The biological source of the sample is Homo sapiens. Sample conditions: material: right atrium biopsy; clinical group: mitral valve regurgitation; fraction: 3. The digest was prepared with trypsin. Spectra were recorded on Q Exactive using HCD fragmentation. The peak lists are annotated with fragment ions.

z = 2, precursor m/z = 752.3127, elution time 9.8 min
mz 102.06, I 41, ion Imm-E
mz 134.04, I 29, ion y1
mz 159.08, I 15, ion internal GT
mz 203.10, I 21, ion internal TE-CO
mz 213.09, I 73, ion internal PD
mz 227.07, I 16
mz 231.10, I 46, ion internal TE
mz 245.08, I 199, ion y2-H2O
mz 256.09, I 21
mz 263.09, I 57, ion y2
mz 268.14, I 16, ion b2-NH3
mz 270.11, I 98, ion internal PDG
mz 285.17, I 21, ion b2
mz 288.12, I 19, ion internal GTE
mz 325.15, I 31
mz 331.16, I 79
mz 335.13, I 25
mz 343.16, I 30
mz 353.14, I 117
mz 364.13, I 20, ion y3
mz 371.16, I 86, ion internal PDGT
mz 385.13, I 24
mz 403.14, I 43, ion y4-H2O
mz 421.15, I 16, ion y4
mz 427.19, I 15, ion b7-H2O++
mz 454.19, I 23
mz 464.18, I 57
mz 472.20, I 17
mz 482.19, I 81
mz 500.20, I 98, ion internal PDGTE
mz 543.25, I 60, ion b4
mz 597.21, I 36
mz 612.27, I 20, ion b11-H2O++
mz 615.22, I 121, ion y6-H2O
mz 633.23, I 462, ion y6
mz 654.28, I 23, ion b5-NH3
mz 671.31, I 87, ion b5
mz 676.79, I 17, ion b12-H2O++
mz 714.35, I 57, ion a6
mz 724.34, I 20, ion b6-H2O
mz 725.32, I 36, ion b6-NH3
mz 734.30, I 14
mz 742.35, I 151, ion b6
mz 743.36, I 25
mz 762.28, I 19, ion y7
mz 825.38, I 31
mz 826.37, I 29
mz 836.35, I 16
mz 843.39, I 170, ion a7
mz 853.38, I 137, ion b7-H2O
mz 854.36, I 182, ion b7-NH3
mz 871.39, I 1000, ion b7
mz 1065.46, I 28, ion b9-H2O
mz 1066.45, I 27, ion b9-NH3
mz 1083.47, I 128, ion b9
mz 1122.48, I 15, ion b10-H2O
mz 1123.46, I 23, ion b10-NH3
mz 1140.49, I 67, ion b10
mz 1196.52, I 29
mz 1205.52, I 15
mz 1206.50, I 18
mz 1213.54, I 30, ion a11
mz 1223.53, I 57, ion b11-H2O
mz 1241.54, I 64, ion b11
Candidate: QREEQAEPDGTED
Chance of being right: 99%
Modifications: none | Calculated monoisotopic mass: 1502.6121 Da | Mass error: -0.8 ppm | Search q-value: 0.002 | Protein: Myosin-6 (MYH6, P13533) | Residues: 369-381 | Protein's organism: Homo sapiens | Measured neutral mass: 1502.611 Da | Peptide ends: one end was not made by the enzyme